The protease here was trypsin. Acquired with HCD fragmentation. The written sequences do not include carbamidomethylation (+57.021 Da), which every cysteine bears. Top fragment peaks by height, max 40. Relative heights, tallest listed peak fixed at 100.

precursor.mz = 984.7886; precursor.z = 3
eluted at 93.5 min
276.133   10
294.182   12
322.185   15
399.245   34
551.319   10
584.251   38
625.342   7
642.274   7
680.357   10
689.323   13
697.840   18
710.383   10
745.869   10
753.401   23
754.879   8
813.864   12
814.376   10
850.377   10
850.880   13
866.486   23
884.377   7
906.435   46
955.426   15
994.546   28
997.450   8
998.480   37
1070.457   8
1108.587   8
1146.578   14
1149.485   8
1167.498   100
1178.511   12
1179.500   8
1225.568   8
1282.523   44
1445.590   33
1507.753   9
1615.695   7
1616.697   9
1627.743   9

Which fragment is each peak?
y2+: 294.18
y5+: 551.32
y6+: 680.36
y8+: 955.43
y9+: 1070.46
y10+: 1167.50
y10++: 584.25
y11+: 1282.52
y12+: 1445.59
y14+: 1615.70
b3+: 399.25
b5+: 625.34
b7+: 753.40
b8+: 866.49
b9+: 994.55
b10+: 1108.59
b13++: 697.84
b14+: 1507.75
y10-H2O+: 1149.49
b13-NH3++: 689.32
b14-NH3++: 745.87
y14+ iso1: 1616.70

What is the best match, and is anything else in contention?
[Carbamyl]-RAKPEGALQNNDGLYDPDCDESGLFK
Conf.: 99%

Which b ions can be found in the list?
b3, b5, b7, b8, b9, b10, b13 and b14.

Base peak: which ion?
At m/z 1167.498 the ion is y10+, which denotes the last 10 residues (PDCDESGLFK), charge 1+.